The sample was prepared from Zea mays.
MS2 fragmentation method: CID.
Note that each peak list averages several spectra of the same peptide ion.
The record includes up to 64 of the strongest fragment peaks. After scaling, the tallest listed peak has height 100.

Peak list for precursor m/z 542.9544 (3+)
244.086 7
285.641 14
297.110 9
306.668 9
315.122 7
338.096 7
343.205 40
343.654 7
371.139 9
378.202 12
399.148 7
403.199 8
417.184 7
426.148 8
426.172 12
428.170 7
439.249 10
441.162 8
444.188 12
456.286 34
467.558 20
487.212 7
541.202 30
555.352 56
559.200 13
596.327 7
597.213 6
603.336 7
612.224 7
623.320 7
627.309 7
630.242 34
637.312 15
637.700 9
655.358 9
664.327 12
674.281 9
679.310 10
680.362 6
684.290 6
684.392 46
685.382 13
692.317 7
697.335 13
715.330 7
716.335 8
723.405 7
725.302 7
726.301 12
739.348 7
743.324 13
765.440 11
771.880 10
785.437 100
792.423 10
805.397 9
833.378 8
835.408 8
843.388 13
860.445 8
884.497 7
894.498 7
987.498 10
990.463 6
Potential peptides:
  EWQDAIVTEVLPAR: 0.99
Modifications: none; Elemental formula: C73H115N19O23; Intensity explained: 50%; Bonds covered: 8 of 13
Ions assigned: 343.205: y3, 456.286: y4, 555.352: y5, 684.392: y6, 785.437: y7, 884.497: y8, 559.200: b4, 630.242: b5, 743.324: b6, 426.172: b3-H2O, 541.202: b4-H2O, 726.301: b6-NH3, 715.330: a6, 244.086: internal QD, 315.122: internal QDA, 439.249: internal EVLP